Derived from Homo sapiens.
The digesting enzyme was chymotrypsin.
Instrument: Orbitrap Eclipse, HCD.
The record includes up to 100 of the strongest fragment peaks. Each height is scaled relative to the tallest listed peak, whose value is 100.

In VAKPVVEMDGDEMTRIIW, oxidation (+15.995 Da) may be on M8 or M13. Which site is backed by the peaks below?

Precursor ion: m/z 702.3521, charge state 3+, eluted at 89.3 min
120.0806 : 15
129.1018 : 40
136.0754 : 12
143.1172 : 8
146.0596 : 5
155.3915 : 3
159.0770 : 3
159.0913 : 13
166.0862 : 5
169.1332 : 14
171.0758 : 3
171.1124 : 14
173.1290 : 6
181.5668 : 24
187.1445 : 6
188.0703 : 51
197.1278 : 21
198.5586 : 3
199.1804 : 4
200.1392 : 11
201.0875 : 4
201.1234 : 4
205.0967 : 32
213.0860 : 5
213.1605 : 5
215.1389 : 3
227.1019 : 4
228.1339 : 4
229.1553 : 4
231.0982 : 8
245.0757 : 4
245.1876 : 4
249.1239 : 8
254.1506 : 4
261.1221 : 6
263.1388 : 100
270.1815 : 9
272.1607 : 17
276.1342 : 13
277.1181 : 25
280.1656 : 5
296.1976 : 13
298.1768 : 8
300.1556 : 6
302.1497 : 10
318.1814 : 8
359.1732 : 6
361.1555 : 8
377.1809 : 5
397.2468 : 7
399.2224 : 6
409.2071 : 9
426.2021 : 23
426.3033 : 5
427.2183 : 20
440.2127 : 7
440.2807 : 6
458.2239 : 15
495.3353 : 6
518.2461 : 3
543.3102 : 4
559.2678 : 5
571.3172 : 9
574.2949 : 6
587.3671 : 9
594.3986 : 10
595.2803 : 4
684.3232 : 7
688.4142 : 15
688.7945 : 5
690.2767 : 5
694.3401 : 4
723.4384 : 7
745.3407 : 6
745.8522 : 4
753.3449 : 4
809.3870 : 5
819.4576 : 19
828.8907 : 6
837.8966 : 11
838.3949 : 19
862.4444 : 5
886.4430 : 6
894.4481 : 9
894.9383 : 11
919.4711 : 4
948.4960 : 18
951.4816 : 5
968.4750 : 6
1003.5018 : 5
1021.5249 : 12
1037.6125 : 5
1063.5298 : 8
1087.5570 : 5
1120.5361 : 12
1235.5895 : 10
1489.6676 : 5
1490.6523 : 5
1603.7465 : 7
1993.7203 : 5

y6 at 819.4576, y7 at 948.4960 and y9 at 1120.5361 will fit M8 but will not fit M13. The peptide is VAKPVVEM[+15.9949]DGDEMTRIIW; the site is M8.

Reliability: confident
Fragment ions: 143.12 is a2, 159.09 is imm(W), 171.11 is b2, 205.10 is y1, 296.20 is int(PVV), 318.18 is y2, 495.34 is b5, 587.37 is y4, 594.40 is b6, 688.41 is y5, 723.44 is b7, 819.46 is y6, 828.89 is b15-18^2, 837.90 is b15^2, 838.39 is b15^2 iso1, 894.45 is b16^2, 948.50 is y7, 968.48 is b9-17, 1003.50 is y17^2, 1063.53 is y8, 1120.54 is y9, 1235.59 is y10